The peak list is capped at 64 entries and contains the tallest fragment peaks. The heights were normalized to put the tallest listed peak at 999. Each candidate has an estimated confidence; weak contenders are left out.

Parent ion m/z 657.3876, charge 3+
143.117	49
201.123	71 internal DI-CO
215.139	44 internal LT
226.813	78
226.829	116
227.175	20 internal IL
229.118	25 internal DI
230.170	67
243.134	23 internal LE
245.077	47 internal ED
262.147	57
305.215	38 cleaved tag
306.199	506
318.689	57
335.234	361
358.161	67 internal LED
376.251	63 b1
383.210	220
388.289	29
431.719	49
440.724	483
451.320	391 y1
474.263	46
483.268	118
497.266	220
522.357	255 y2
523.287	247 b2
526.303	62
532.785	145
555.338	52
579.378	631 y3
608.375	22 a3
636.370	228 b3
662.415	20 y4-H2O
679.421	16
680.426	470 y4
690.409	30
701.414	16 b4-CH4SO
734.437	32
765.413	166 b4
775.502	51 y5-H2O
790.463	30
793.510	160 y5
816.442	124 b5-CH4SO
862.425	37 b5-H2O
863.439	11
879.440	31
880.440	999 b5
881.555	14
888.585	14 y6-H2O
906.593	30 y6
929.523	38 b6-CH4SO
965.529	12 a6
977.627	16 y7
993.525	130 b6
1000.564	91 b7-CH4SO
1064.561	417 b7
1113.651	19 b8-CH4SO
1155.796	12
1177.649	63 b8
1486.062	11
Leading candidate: (+304.21)-AM(+15.99)LEDIAILTGAK(+304.21) (very strong, 99%)
Formula: C75[13C]14H154N16[15N]4O26S; Theoretical neutral mass: 1969.1415 Da; Precursor error: -0.3 ppm; Bonds covered: 12 of 12; From protein: Chaperonin GroEL (groEL, Q6MRI1); Location: 286-298; Precursor neutral mass: 1969.141 Da

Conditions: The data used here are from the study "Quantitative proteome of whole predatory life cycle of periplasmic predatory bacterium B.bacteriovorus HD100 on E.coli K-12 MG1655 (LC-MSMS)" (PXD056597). The material is from Bdellovibrio bacteriovorus HD100. Sample details: strain: HD100 and K-12 MG1655; material: cell pellet; genotype: wild type; medium: Ca/HEPES buffer. Enzymatic digestion was performed using trypsin. The data come from Orbitrap Fusion Lumos.